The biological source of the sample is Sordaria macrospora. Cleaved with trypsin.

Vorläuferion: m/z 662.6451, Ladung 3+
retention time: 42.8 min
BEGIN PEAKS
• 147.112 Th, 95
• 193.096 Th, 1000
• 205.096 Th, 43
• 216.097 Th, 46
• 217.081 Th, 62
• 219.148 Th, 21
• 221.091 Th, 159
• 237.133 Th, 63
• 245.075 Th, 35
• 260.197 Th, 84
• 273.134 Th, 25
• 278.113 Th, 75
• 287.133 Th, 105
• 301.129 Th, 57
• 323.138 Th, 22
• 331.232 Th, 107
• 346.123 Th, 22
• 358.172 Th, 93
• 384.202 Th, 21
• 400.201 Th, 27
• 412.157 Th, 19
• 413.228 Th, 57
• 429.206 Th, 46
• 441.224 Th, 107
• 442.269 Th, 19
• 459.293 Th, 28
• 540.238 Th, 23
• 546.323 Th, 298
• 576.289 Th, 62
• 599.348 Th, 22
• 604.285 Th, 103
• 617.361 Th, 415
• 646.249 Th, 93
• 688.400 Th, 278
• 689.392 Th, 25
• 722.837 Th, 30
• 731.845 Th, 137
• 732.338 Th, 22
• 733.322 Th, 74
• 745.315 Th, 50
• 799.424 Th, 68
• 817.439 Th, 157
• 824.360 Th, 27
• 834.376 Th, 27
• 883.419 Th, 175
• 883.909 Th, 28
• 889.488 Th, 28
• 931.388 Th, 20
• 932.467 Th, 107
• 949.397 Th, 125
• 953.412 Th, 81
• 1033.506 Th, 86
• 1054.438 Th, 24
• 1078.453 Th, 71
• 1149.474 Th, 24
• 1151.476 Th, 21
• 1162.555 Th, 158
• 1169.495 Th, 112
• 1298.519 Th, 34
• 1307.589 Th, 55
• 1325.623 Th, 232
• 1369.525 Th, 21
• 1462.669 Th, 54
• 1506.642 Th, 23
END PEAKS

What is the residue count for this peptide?
Residues: 18.

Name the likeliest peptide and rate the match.
  GYGFVHYETDEAASQAIK	near certain, 99%

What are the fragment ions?
147.112 is y1 | 193.096 is a2 | 205.096 is GF internal | 216.097 is SQ internal | 217.081 is TD internal | 221.091 is b2 | 237.133 is VH internal | 245.075 is DE internal | 260.197 is y2 | 273.134 is HY-CO internal | 278.113 is b3 | 287.133 is ASQ internal | 301.129 is HY internal | 331.232 is y3 | 346.123 is ETD internal | 358.172 is AASQ internal | 384.202 is FVH internal | 441.224 is GFVH internal | 442.269 is y4-NH3 | 459.293 is y4 | 546.323 is y5 | 599.348 is y6-H2O | 617.361 is y6 | 688.400 is y7 | 722.837 is y13-H2O²⁺ | 731.845 is y13²⁺ | 799.424 is y8-H2O | 817.439 is y8 | 824.360 is b7 | 883.419 is y16²⁺ | 932.467 is y9 | 953.412 is b8 | 1033.506 is y10 | 1151.476 is b10-H2O | 1162.555 is y11 | 1169.495 is b10 | 1298.519 is b11 | 1307.589 is y12-H2O | 1325.623 is y12 | 1462.669 is y13